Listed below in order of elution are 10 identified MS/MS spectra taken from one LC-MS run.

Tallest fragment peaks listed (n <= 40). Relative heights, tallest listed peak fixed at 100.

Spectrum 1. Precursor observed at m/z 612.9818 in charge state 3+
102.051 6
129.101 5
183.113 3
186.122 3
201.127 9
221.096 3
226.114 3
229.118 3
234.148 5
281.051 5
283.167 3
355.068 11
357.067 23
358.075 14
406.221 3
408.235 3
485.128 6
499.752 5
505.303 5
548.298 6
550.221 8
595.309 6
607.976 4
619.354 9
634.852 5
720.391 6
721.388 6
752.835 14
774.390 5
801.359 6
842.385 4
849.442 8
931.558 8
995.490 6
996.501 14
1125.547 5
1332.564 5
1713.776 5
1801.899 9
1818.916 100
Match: QPEVDKYKETALSNSK
ID confidence: strong, 90%
Modified residues: none
Theoretical neutral mass: 1835.9265 Da
Share of listed intensity explained: 12%
Measured neutral mass: 1835.924 Da
Fragment assignments:
102.051 6 n/a
129.101 5 n/a
183.113 3 n/a
186.122 3 n/a
201.127 9 n/a
221.096 3 n/a
226.114 3 b2
229.118 3 n/a
234.148 5 y2
281.051 5 n/a
283.167 3 n/a
355.068 11 n/a
357.067 23 n/a
358.075 14 n/a
406.221 3 n/a
408.235 3 n/a
485.128 6 n/a
499.752 5 n/a
505.303 5 n/a
548.298 6 y5
550.221 8 n/a
595.309 6 n/a
607.976 4 n/a
619.354 9 y6
634.852 5 y11²⁺
720.391 6 y7
721.388 6 n/a
752.835 14 n/a
774.390 5 n/a
801.359 6 n/a
842.385 4 n/a
849.442 8 y8
931.558 8 n/a
995.490 6 n/a
996.501 14 n/a
1125.547 5 n/a
1332.564 5 n/a
1713.776 5 n/a
1801.899 9 n/a
1818.916 100 n/a

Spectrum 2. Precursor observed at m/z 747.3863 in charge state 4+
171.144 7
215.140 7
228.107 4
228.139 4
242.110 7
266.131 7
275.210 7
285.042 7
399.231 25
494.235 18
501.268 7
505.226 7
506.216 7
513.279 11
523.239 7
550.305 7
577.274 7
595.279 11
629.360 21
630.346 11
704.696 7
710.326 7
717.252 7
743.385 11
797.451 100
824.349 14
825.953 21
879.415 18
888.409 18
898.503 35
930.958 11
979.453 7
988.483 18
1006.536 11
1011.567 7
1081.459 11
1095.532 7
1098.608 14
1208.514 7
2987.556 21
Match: HQLDTNDQGAQKPSGPTISLTPAPQEKK
ID confidence: strong, 90%
Modified residues: none
Theoretical neutral mass: 2985.5156 Da
Share of listed intensity explained: 69%
Measured neutral mass: 2985.516 Da
Fragment assignments:
171.144 7 n/a
215.140 7 int(TI)
228.107 4 n/a
228.139 4 n/a
242.110 7 n/a
266.131 7 n/a
275.210 7 y2
285.042 7 n/a
399.231 25 y7²⁺
494.235 18 b4
501.268 7 n/a
505.226 7 b9²⁺
506.216 7 n/a
513.279 11 n/a
523.239 7 n/a
550.305 7 n/a
577.274 7 b5-H2O
595.279 11 b5
629.360 21 y5
630.346 11 n/a
704.696 7 n/a
710.326 7 n/a
717.252 7 n/a
743.385 11 n/a
797.451 100 y7
824.349 14 b7
825.953 21 y16²⁺
879.415 18 b17-H2O²⁺
888.409 18 b17²⁺
898.503 35 y8
930.958 11 n/a
979.453 7 b19-H2O²⁺
988.483 18 b19²⁺
1006.536 11 n/a
1011.567 7 y9
1081.459 11 n/a
1095.532 7 b21²⁺
1098.608 14 y10
1208.514 7 b11
2987.556 21 n/a

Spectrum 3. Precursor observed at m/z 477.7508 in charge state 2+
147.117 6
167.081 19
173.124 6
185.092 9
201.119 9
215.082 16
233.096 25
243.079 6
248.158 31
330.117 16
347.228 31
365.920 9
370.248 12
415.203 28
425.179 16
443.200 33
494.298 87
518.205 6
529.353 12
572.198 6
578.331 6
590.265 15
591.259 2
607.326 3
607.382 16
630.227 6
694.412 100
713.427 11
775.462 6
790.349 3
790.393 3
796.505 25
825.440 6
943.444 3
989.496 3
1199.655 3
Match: EMSLFVTK
ID confidence: very strong, 99%
Modified residues: none
Theoretical neutral mass: 953.4892 Da
Share of listed intensity explained: 62%
Measured neutral mass: 953.487 Da
Fragment assignments:
147.117 6 n/a
167.081 19 n/a
173.124 6 n/a
185.092 9 n/a
201.119 9 n/a
215.082 16 n/a
233.096 25 a2
243.079 6 b2-H2O
248.158 31 y2
330.117 16 b3-H2O
347.228 31 y3
365.920 9 n/a
370.248 12 n/a
415.203 28 n/a
425.179 16 n/a
443.200 33 b4-H2O
494.298 87 y4
518.205 6 n/a
529.353 12 n/a
572.198 6 n/a
578.331 6 n/a
590.265 15 b5-H2O
591.259 2 n/a
607.326 3 n/a
607.382 16 y5
630.227 6 n/a
694.412 100 y6
713.427 11 n/a
775.462 6 n/a
790.349 3 n/a
790.393 3 b7-H2O
796.505 25 n/a
825.440 6 y7
943.444 3 n/a
989.496 3 n/a
1199.655 3 n/a

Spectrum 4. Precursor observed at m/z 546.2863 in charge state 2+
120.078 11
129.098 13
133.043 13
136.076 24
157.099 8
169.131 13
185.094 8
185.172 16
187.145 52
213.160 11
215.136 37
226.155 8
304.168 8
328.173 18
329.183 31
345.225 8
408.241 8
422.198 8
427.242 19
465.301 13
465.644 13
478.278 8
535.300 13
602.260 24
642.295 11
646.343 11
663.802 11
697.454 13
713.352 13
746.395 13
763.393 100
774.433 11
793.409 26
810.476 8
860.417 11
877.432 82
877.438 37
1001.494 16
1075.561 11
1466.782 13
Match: TINPMGGFVR
ID confidence: strong, 90%
Modified residues: none
Theoretical neutral mass: 1090.5593 Da
Share of listed intensity explained: 45%
Measured neutral mass: 1090.558 Da
Fragment assignments:
120.078 11 n/a
129.098 13 n/a
133.043 13 n/a
136.076 24 n/a
157.099 8 n/a
169.131 13 n/a
185.094 8 n/a
185.172 16 n/a
187.145 52 a2
213.160 11 n/a
215.136 37 b2
226.155 8 n/a
304.168 8 int(GFV)
328.173 18 n/a
329.183 31 b3
345.225 8 n/a
408.241 8 n/a
422.198 8 n/a
427.242 19 n/a
465.301 13 n/a
465.644 13 n/a
478.278 8 y4
535.300 13 y5
602.260 24 n/a
642.295 11 n/a
646.343 11 n/a
663.802 11 n/a
697.454 13 n/a
713.352 13 n/a
746.395 13 n/a
763.393 100 y7
774.433 11 n/a
793.409 26 n/a
810.476 8 n/a
860.417 11 y8-NH3
877.432 82 y8
877.438 37 n/a
1001.494 16 n/a
1075.561 11 n/a
1466.782 13 n/a

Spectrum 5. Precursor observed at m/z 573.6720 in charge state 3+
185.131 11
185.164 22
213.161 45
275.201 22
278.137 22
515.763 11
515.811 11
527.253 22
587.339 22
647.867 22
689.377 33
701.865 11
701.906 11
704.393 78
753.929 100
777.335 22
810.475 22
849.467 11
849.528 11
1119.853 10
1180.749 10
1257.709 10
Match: VLVLNTETSQFVLKK
ID confidence: strong, 90%
Modified residues: none
Theoretical neutral mass: 1717.9978 Da
Share of listed intensity explained: 56%
Measured neutral mass: 1717.994 Da
Fragment assignments:
185.131 11 n/a
185.164 22 a2
213.161 45 b2
275.201 22 n/a
278.137 22 n/a
515.763 11 n/a
515.811 11 n/a
527.253 22 n/a
587.339 22 n/a
647.867 22 y11²⁺
689.377 33 n/a
701.865 11 n/a
701.906 11 n/a
704.393 78 y12²⁺
753.929 100 y13²⁺
777.335 22 n/a
810.475 22 y14²⁺
849.467 11 n/a
849.528 11 y7
1119.853 10 n/a
1180.749 10 n/a
1257.709 10 n/a

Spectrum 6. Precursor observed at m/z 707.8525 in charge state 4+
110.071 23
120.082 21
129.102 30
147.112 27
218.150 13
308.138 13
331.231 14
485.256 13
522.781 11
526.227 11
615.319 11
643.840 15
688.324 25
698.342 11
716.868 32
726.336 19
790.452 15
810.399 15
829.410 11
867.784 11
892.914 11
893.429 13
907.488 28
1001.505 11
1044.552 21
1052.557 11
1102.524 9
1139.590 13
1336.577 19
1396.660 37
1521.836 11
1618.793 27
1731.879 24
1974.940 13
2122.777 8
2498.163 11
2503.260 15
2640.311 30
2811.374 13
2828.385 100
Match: TSHAESLKDQLGEPYQHFNISDLAK
ID confidence: very strong, 99%
Modified residues: none
Theoretical neutral mass: 2827.3777 Da
Share of listed intensity explained: 70%
Measured neutral mass: 2827.381 Da
Fragment assignments:
110.071 23 imm. H
120.082 21 imm. F
129.102 30 y1-H2O
147.112 27 y1
218.150 13 y2
308.138 13 b3-H2O
331.231 14 y3
485.256 13 n/a
522.781 11 y9²⁺
526.227 11 b5
615.319 11 n/a
643.840 15 n/a
688.324 25 n/a
698.342 11 n/a
716.868 32 y12²⁺
726.336 19 b7
790.452 15 n/a
810.399 15 n/a
829.410 11 n/a
867.784 11 n/a
892.914 11 b16²⁺
893.429 13 n/a
907.488 28 y8
1001.505 11 n/a
1044.552 21 y9
1052.557 11 n/a
1102.524 9 n/a
1139.590 13 n/a
1336.577 19 n/a
1396.660 37 b13
1521.836 11 n/a
1618.793 27 y14
1731.879 24 y15
1974.940 13 y17
2122.777 8 n/a
2498.163 11 b22
2503.260 15 y22
2640.311 30 y23
2811.374 13 n/a
2828.385 100 precursor

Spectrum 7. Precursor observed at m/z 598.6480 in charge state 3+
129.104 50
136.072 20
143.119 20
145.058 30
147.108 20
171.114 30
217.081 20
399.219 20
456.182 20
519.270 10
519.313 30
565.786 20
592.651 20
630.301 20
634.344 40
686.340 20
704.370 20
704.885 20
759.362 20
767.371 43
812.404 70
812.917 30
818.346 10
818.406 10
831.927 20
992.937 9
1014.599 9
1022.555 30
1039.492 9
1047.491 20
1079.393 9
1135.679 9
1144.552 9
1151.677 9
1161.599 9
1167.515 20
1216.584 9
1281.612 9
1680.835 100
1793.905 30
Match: LGSEADAKQFLDTVATK
ID confidence: strong, 90%
Modified residues: none
Theoretical neutral mass: 1792.9207 Da
Share of listed intensity explained: 46%
Measured neutral mass: 1792.922 Da
Fragment assignments:
129.104 50 n/a
136.072 20 n/a
143.119 20 a2
145.058 30 n/a
147.108 20 n/a
171.114 30 b2
217.081 20 int(SE)
399.219 20 n/a
456.182 20 n/a
519.270 10 n/a
519.313 30 y5
565.786 20 n/a
592.651 20 precursor-H2O³⁺
630.301 20 n/a
634.344 40 y6
686.340 20 n/a
704.370 20 y13²⁺
704.885 20 n/a
759.362 20 n/a
767.371 43 n/a
812.404 70 y15²⁺
812.917 30 n/a
818.346 10 n/a
818.406 10 n/a
831.927 20 y16-H2O²⁺
992.937 9 n/a
1014.599 9 n/a
1022.555 30 y9
1039.492 9 n/a
1047.491 20 b10
1079.393 9 n/a
1135.679 9 n/a
1144.552 9 n/a
1151.677 9 n/a
1161.599 9 n/a
1167.515 20 n/a
1216.584 9 n/a
1281.612 9 n/a
1680.835 100 y16
1793.905 30 n/a

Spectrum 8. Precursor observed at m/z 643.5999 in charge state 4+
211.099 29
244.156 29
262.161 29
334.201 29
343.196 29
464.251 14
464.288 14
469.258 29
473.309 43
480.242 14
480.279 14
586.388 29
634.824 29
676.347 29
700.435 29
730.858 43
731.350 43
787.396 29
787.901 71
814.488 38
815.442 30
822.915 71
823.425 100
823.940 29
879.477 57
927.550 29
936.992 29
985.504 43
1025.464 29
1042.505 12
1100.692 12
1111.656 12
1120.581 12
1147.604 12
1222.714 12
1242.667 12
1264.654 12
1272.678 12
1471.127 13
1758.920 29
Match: GEVRPGVLEEEHQLAINGGILNVK
ID confidence: strong, 90%
Modified residues: none
Theoretical neutral mass: 2570.3816 Da
Share of listed intensity explained: 38%
Measured neutral mass: 2570.370 Da
Fragment assignments:
211.099 29 n/a
244.156 29 n/a
262.161 29 n/a
334.201 29 n/a
343.196 29 y3-NH3
464.251 14 n/a
464.288 14 y9²⁺
469.258 29 b9²⁺
473.309 43 y4
480.242 14 n/a
480.279 14 n/a
586.388 29 y5
634.824 29 n/a
676.347 29 n/a
700.435 29 y7
730.858 43 b13²⁺
731.350 43 n/a
787.396 29 b14²⁺
787.901 71 n/a
814.488 38 y8
815.442 30 n/a
822.915 71 b15²⁺
823.425 100 n/a
823.940 29 n/a
879.477 57 b16²⁺
927.550 29 y9
936.992 29 n/a
985.504 43 n/a
1025.464 29 n/a
1042.505 12 n/a
1100.692 12 n/a
1111.656 12 n/a
1120.581 12 n/a
1147.604 12 n/a
1222.714 12 y12-NH3
1242.667 12 n/a
1264.654 12 n/a
1272.678 12 n/a
1471.127 13 n/a
1758.920 29 n/a

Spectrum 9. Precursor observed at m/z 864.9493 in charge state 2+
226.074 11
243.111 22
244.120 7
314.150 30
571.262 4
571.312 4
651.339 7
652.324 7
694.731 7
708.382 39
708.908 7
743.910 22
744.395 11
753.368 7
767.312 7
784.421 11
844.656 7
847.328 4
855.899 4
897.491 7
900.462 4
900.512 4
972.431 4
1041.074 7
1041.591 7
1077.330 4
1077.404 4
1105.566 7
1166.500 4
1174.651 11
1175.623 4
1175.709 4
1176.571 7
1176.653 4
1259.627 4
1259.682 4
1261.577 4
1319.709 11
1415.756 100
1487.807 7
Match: NQAPGSPELAILSFER
ID confidence: strong, 90%
Modified residues: none
Theoretical neutral mass: 1727.8842 Da
Share of listed intensity explained: 54%
Measured neutral mass: 1727.884 Da
Fragment assignments:
226.074 11 n/a
243.111 22 b2
244.120 7 n/a
314.150 30 b3
571.262 4 n/a
571.312 4 n/a
651.339 7 y5
652.324 7 n/a
694.731 7 n/a
708.382 39 y13²⁺
708.908 7 n/a
743.910 22 y14²⁺
744.395 11 n/a
753.368 7 n/a
767.312 7 n/a
784.421 11 n/a
844.656 7 n/a
847.328 4 n/a
855.899 4 n/a
897.491 7 n/a
900.462 4 n/a
900.512 4 n/a
972.431 4 n/a
1041.074 7 n/a
1041.591 7 n/a
1077.330 4 n/a
1077.404 4 n/a
1105.566 7 n/a
1166.500 4 n/a
1174.651 11 y10
1175.623 4 n/a
1175.709 4 n/a
1176.571 7 n/a
1176.653 4 n/a
1259.627 4 n/a
1259.682 4 n/a
1261.577 4 n/a
1319.709 11 n/a
1415.756 100 y13
1487.807 7 n/a

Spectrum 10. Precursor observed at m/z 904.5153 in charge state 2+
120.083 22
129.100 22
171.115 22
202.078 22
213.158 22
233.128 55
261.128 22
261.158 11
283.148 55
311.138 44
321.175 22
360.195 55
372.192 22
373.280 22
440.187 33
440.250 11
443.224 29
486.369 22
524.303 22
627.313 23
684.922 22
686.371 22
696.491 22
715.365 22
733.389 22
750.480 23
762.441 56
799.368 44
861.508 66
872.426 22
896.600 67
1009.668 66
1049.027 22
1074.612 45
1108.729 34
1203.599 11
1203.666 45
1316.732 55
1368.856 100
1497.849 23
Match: YFEPYVIEALPLILK
ID confidence: very strong, 99%
Modified residues: none
Theoretical neutral mass: 1807.0172 Da
Share of listed intensity explained: 36%
Measured neutral mass: 1807.016 Da
Fragment assignments:
120.083 22 imm. F
129.100 22 n/a
171.115 22 n/a
202.078 22 n/a
213.158 22 n/a
233.128 55 n/a
261.128 22 n/a
261.158 11 n/a
283.148 55 a2
311.138 44 b2
321.175 22 n/a
360.195 55 n/a
372.192 22 n/a
373.280 22 y3
440.187 33 b3
440.250 11 n/a
443.224 29 n/a
486.369 22 y4
524.303 22 n/a
627.313 23 n/a
684.922 22 y12²⁺
686.371 22 n/a
696.491 22 y6
715.365 22 n/a
733.389 22 n/a
750.480 23 n/a
762.441 56 n/a
799.368 44 b6
861.508 66 n/a
872.426 22 n/a
896.600 67 n/a
1009.668 66 y9
1049.027 22 n/a
1074.612 45 n/a
1108.729 34 y10
1203.599 11 n/a
1203.666 45 n/a
1316.732 55 n/a
1368.856 100 y12
1497.849 23 n/a

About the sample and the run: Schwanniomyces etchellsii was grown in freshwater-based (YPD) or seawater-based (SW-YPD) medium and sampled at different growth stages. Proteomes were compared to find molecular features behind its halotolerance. Experimental condition: organism: Schwanniomyces etchellsii; strain: CECT 11406; material: yeast cells. The digestion used trypsin. Data acquired on TripleTOF 6600+.